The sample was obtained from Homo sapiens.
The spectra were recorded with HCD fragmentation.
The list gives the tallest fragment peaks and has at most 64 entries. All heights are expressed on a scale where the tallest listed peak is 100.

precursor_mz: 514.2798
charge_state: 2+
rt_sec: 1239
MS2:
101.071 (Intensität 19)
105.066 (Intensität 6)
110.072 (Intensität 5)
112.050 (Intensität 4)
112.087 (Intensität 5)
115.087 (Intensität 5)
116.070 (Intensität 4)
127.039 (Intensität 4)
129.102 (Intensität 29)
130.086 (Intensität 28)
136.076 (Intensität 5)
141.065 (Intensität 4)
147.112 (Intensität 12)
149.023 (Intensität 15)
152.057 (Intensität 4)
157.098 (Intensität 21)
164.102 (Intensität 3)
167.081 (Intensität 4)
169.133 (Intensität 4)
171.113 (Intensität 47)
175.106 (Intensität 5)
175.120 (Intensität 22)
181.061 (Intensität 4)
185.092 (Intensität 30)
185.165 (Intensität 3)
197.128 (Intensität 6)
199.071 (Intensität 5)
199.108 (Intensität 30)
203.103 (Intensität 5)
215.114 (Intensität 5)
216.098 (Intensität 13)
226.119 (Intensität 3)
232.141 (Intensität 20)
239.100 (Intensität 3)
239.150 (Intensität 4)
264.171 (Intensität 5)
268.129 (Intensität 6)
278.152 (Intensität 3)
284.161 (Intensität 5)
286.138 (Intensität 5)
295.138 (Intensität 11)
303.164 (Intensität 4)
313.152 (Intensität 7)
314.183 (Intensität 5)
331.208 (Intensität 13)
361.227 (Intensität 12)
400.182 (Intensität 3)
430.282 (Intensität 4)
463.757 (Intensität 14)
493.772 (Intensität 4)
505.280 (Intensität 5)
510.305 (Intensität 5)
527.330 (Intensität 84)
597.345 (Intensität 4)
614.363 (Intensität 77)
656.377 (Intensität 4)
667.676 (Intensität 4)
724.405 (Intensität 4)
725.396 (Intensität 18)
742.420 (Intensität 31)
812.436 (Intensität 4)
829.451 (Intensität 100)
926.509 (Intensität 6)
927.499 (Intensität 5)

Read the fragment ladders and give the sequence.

Precursor m/z 514.2798 at 2+ works out to 1026.545 Da neutral mass.

y series (read from the C-terminus; start 19.018, water plus a proton):
y1 175.120: +156.102 = R
y2 232.141: +57.021 = G
y3 331.208: +99.067 = V
y4 430.282: +99.074 = V
y5 527.330: +97.048 = P
y6 614.363: +87.033 = S
y7 742.420: +128.057 = Q
y8 829.451: +87.031 = S
y9 926.509: +97.058 = P
From: last y ion; to: whole peptide (MH+); difference: 101.04 = T

b series, reading in from the N-terminus, initial value a proton (1.007):
b2 199.108: +198.101 = a gap that fits P + T (order open)
b3 286.138: +87.030 = S

It matches TPSQSPVVGR, which is 1026.546 Da by calculation.

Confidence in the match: 0.99
Ions assigned: 101.071 [immonium Q]; 112.087 [immonium R-17]; 129.102 [internal VG-28]; 157.098 [internal VG]; 167.081 [internal PS-18]; 169.133 [internal PV-28]; 171.113 [a2]; 175.120 [y1]; 185.092 [internal PS]; 197.128 [internal PV]; 199.108 [b2]; 215.114 [y2-17]; 216.098 [internal SQ]; 232.141 [y2]; 264.171 [y5(2+)]; 268.129 [b3-18]; 284.161 [internal SPV]; 286.138 [b3]; 295.138 [internal PSQ-18]; 313.152 [internal PSQ]; 314.183 [y3-17]; 331.208 [y3]; 400.182 [internal PSQS]; 430.282 [y4]; 463.757 [y9(2+)]; 505.280 [p-18(2+)]; 510.305 [y5-17]; 527.330 [y5]; 597.345 [y6-17]; 614.363 [y6]; 724.405 [y7-18]; 725.396 [y7-17]; 742.420 [y7]; 812.436 [y8-17]; 829.451 [y8]; 926.509 [y9]